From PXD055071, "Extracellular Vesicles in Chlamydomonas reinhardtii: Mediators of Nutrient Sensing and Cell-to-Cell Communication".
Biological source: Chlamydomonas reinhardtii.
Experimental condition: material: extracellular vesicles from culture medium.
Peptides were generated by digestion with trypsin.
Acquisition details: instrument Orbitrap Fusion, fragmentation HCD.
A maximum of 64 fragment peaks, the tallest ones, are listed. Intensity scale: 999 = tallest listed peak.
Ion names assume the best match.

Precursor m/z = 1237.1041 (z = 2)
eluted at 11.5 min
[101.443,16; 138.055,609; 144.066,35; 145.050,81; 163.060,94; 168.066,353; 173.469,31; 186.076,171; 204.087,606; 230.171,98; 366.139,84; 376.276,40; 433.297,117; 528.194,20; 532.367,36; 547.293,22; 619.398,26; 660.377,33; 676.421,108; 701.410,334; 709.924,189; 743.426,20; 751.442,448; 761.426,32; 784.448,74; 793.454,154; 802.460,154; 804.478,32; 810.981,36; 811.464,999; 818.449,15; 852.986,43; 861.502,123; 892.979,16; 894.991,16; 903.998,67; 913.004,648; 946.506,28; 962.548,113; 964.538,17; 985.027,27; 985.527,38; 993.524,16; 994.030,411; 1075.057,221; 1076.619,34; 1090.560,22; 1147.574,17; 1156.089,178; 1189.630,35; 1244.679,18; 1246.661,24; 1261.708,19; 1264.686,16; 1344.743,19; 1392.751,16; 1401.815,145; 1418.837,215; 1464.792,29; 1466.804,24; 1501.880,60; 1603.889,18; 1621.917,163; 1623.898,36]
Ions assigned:
376.276 y1 +K[+229.1629]
433.297 y2 +G
532.367 y3 +V
619.398 y4 +S
676.421 y5 +G
804.478 y6 +Q
861.502 y7 +G
962.548 y8 +T
743.426 b5
138.055 HexNAc fragment oxonium
144.066 HexNAc fragment oxonium
168.066 HexNAc-2H2O oxonium
186.076 HexNAc-H2O oxonium
204.087 HexNAc oxonium
366.139 HexHexNAc oxonium
528.194 Hex2HexNAc oxonium
709.924 Y0++
811.464 Y1++
913.004 Y2++
994.030 Y3++
1075.057 Y4++
1156.089 Y5++
1418.837 Y0
1621.917 Y1
230.171 cleaved tag
Best hit: [+229.1629]-N[+1054.3700]LTGQGSVGK[+229.1629]
Reliability: 90%
Not ruled out: none found
Mods: a TMT 6/10/11-plex tag on the N-terminus, an N-glycan of composition HexNAc2Hex4 on N1 and a TMT 6/10/11-plex tag on K10; Matched intensity: 71%; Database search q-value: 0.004; Protein: Flagellar associated protein (CHLRE_12g544450v5, A0A2K3D6N5); Protein's organism: Chlamydomonas reinhardtii